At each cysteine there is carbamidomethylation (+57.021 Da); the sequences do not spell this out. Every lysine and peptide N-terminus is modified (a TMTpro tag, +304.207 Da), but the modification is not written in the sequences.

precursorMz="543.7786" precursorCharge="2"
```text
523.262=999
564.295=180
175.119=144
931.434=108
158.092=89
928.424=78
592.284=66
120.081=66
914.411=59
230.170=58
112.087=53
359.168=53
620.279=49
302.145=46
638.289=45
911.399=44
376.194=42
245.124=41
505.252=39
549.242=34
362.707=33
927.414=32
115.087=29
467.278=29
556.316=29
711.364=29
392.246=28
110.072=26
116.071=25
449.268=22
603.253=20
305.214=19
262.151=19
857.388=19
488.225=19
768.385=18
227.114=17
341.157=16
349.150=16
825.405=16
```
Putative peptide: DGSFNSR (prob. 80%)
Identified fragments:
mz,ion
523.262,y4
564.295,b3
175.119,y1
158.092,y1-NH3
592.284,y5-H2O
120.081,Imm-F
112.087,Imm-R-NH3
359.168,y3-NH3
376.194,y3
245.124,y2-NH3
505.252,y4-H2O
711.364,b4
392.246,a1
449.268,a2
305.214,tag ion
262.151,y2
349.150,internal-SFN
825.405,b5

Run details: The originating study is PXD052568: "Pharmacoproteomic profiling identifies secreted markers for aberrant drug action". Sample origin: Homo sapiens. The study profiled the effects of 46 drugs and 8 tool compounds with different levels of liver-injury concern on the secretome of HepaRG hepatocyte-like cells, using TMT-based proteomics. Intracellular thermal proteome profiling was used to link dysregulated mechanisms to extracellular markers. Recorded for this sample: strain: HepaRG. Protein cleavage by trypsin.